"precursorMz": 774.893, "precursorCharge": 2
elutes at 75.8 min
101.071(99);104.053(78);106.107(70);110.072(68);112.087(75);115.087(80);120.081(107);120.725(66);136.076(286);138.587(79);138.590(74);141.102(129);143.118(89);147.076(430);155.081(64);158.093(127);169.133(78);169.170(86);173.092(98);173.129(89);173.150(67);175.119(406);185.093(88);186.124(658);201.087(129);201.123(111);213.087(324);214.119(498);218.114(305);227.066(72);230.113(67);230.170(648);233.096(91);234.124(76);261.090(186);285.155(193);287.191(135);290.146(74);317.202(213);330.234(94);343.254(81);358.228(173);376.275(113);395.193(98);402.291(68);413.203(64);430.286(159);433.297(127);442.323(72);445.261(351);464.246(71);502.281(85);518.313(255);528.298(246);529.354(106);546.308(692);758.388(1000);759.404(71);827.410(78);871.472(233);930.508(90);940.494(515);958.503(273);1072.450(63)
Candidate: [+229.1629]-GASTPDLSIMEAQ
Conf.: firm
Chemical formula: C62[13C]4H110N15[15N]O24S
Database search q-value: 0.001
Order not fixed by the main ion series: P5-D6, I9-E11
Peak identities:
ion	m/z
y1	147.076
y2	218.114
b1	287.191
b2	358.228
b3	445.261
b4	546.308
b6	758.388
b7	871.472
b8	958.503
y2-NH3	201.087
b4-H2O	528.298
b8-H2O	940.494
a2	330.234
a4	518.313
a8	930.508
internal PDLS	413.203
imm. Q	101.071
imm. M	104.053
intact tag	230.170

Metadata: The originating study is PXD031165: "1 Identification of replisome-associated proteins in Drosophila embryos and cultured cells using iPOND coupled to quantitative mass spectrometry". Sample: Drosophila melanogaster. EdU pulse (about 10 min) or thymidine chase (30 min), formaldehyde fixation, click biotinylation, streptavidin capture; trypsin digestion, TMT10plex labelling, MudPIT LC-MS/MS on Exploris 480 (embryos) or Q Exactive HF (S2 cells), Proteome Discoverer search results. Sample conditions: material: whole embryos; time: 3-5 h after egg laying (post-MZT); extract: iPOND streptavidin pull-down of EdU-labelled nascent chromatin; multiplexed conditions: EdU pulse and thymidine chase replicates. Proteins were proteolysed with trypsin. Note that fragmentation was by HCD.